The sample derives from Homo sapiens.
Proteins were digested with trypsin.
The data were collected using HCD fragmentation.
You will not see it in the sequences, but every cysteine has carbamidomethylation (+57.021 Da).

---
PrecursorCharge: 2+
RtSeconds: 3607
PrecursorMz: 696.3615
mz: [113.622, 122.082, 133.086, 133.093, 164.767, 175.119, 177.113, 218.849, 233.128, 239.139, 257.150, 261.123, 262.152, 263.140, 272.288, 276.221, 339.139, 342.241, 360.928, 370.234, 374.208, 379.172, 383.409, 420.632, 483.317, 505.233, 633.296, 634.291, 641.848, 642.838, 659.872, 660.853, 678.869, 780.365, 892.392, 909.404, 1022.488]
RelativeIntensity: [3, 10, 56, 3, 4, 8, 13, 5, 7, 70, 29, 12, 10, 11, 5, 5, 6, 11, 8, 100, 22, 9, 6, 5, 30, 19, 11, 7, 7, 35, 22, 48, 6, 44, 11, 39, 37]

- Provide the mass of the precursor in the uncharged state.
  It comes to 1390.708 Da, via (m/z − 1.00728) × 2.

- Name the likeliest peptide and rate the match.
  1) (+42.01)-TLLLEFQNESR - 99%

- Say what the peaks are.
  175.12 y1
239.14 b2-H2O
257.15 b2
262.15 y2
342.24 a3
370.23 b3
483.32 b4
505.23 y4
633.30 y5
780.37 y6
892.39 y7-NH3
909.40 y7
1022.49 y8

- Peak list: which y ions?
  y1, y2, y4, y5, y6, y7 and y8.

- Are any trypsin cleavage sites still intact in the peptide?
  It has none.

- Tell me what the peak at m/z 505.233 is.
  That peak, m/z 505.233, is y4: the last 4 residues (NESR), charge 1+.